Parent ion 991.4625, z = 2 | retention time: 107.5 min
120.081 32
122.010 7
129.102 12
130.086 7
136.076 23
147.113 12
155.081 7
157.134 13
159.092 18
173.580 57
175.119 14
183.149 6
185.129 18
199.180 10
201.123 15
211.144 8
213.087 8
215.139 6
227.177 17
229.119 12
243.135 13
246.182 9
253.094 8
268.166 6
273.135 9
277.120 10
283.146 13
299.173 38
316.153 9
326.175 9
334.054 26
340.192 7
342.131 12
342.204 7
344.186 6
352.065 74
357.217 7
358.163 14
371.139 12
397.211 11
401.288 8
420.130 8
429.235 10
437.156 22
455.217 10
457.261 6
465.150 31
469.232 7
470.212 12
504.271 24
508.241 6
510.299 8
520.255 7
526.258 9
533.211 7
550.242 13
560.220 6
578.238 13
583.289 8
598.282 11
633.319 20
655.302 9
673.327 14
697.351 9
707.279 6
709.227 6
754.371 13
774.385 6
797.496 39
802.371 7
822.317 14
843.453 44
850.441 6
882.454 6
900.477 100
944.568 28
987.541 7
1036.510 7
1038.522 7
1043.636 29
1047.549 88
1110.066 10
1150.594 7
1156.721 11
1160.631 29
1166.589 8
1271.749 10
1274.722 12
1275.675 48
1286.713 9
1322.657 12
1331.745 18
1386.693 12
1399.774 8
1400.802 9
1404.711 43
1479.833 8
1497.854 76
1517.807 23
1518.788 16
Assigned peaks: 900.477 y(8); 1047.549 y(9); 352.065 b(3); 1275.675 y(11); 843.453 y(7); 1404.711 y(12); 120.081 imm F; 465.150 b(4); 1160.631 y(10); 334.054 b(3)-18; 504.271 y(4); 1517.807 y(13); 437.156 a(4); 633.319 y(5); 822.317 b(7); 358.163 internal LED; 550.242 a(5); 578.238 b(5); 147.113 y(1); 1386.693 y(12)-18; 129.102 y(1)-18; 397.211 internal GPLE; 429.235 internal SDLL; 316.153 internal SDL; 246.182 y(2); 697.351 internal PLEEEV; 342.204 internal DLL; 469.232 internal PLEE; 340.192 internal PLE; 357.217 y(3)-18; 122.010 a(1); 130.086 y(1)-17; 882.454 y(8)-18; 560.220 b(5)-18; 707.279 b(6); 268.166 internal GPL
Call: C[Methylthio]SDLLEDIFGPLEEEVK (confidence 0.99)
Mods: methylthio (MMTS) blocking on C1
Theoretical neutral mass: 1980.9060 Da
Mass error: +2.2 ppm
Explained intensity: 49%
Bonds covered: 12 of 16
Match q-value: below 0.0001
Species: Mus musculus
Order not shown by the fragments: C1-D3, P11-L12

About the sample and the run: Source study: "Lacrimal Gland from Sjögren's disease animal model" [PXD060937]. The sample was obtained from Mus musculus. Conditions of this sample: material: lacrimal gland; strain: NOR/LtJ (NOD-derived); health: Sjögren's disease model (dry eye); time: 38 weeks of age; extract: urea lysate, S-Trap tryptic digest. Digestion protease: trypsin. How were the spectra acquired? On Orbitrap Fusion ETD, using HCD.